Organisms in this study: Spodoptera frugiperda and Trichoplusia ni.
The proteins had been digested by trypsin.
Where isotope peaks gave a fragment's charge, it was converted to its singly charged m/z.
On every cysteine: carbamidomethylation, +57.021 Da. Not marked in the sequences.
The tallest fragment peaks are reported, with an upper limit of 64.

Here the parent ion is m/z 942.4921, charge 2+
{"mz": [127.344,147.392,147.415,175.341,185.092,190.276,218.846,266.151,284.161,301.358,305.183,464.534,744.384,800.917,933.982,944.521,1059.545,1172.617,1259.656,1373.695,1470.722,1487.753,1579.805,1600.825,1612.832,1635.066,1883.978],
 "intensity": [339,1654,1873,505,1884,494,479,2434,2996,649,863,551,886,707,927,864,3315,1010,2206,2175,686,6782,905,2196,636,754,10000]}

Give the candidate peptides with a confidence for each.
- PSVINNSIDATRPVDGTK, 99%

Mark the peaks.
305.183  y3
944.521  y9
1059.545  y10
1172.617  y11
1259.656  y12
1373.695  y13
1487.753  y14
744.384  y14++
1600.825  y15
800.917  y15++
185.092  b2
284.161  b3
1579.805  b15
1470.722  y14-NH3
266.151  b3-H2O
933.982  precursor-NH3++
1883.978  precursor